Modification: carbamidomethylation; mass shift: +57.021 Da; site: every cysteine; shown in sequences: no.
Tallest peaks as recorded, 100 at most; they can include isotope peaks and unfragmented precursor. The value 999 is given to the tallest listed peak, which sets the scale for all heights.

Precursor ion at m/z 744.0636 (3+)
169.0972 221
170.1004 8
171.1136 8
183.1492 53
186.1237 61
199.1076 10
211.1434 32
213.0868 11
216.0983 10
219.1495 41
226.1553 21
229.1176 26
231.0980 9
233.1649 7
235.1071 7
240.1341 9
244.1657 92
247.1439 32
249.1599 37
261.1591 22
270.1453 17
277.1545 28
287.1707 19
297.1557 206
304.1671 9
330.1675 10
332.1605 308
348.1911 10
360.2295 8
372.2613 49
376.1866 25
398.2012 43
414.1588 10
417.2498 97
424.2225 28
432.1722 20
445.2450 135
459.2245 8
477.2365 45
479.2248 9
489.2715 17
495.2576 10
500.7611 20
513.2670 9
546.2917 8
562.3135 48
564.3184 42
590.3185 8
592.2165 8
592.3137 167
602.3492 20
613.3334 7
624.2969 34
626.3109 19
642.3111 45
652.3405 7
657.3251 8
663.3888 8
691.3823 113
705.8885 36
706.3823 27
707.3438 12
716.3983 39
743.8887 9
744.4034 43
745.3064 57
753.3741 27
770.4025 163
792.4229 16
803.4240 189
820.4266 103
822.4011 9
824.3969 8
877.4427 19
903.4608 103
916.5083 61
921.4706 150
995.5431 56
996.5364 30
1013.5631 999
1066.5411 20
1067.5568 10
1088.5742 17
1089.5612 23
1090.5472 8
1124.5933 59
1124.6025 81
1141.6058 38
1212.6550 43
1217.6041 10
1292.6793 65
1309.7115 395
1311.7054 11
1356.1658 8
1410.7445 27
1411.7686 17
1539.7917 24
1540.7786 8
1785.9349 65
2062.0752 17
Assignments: 1013.5631 y9, 1309.7115 y12, 332.1605 b3, 169.0972 b2, 297.1557 int(PAQ), 803.4240 y7, 592.3137 b5, 770.4025 y14(2+), 921.4706 b8, 445.2450 b4, 691.3823 b6, 820.4266 b7, 903.4608 b8-H2O, 417.2498 a4, 244.1657 y2, 1785.9349 y16, 1292.6793 y12-NH3, 916.5083 y8, 1124.5933 y10-NH3, 995.5431 y9-H2O, 183.1492 int(PL-CO), 372.2613 y3, 562.3135 y10-H2O(2+), 642.3111 int(PLSNTE), 477.2365 int(FVET), 398.2012 int(TPAQ), 1212.6550 y11, 564.3184 a5, 219.1495 int(FV-CO), 716.3983 y6, 249.1599 int(YI-CO), 705.8885 y13(2+), 247.1439 int(FV), 211.1434 int(PL), 424.2225 int(YIF), 277.1545 int(YI), 1410.7445 y13, 229.1176 int(VE), 376.1866 int(FVE), 1539.7917 y14, 1089.5612 b10, 261.1591 int(IF), 226.1553 y2-H2O, 602.3492 y5, 432.1722 int(SNTE), 2062.0752 y18, 489.2715 int(IFVE), 270.1453 int(TPA), 213.0868 int(ET-H2O), 199.1076 int(TP), 495.2576 int(AYIF), 216.0983 int(NT), 348.1911 int(AYI), 330.1675 int(VET), 304.1671 a3, 231.0980 int(ET), 513.2670 int(PLSNT), 171.1136 int(TP-CO), 663.3888 a6, 360.2295 int(IFV), 170.1004 b2+i, 235.1071 int(AY), 233.1649 int(IF-CO)
Best hit: PAYIFVETPAQPLSNTEKPK
Probability: 99%
Chemical formula: C103H160N24O31
Calculated monoisotopic mass: 2229.1681 Da
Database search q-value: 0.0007

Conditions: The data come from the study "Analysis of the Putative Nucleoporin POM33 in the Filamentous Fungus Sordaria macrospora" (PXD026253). Organism(s): Sordaria macrospora. The protease used was trypsin. MS instrument: Q Exactive HF. Multiply charged fragments may be listed at their singly charged m/z, since the data were charge-deconvoluted.